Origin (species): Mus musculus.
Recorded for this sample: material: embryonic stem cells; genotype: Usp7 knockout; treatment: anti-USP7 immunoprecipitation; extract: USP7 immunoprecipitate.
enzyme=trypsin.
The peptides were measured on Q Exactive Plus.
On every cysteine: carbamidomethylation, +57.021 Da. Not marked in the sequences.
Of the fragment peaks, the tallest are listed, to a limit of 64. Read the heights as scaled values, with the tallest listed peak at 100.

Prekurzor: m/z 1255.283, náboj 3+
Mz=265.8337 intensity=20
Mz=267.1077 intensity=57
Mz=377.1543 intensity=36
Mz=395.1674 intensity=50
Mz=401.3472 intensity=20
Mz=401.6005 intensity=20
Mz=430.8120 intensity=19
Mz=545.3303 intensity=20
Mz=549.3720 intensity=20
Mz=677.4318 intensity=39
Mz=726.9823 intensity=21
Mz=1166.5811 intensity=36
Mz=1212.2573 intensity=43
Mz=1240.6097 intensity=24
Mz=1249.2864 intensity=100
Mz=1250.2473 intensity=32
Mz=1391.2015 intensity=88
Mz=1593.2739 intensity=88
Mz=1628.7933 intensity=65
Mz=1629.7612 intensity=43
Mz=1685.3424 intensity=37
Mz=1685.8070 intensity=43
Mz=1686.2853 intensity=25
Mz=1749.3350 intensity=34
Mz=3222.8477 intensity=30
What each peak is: y27^2 (1391.2015); y31^2 (1593.2739); y32^2 +A (1628.7933); y33^2 +L (1685.3424); y34^2 +Q (1749.3350); y34^3 (1166.5811); y35^3 +H (1212.2573); b2 +EH (267.1077); b3 +Q (395.1674); b3-18 (377.1543); p-18^3 (1249.2864)
Call: EHQLASSTEPASSSRPPSQ(deam)PPVPRPEHCEGAAAGLK
Reliability: very weak
Observed mass: 3762.827 Da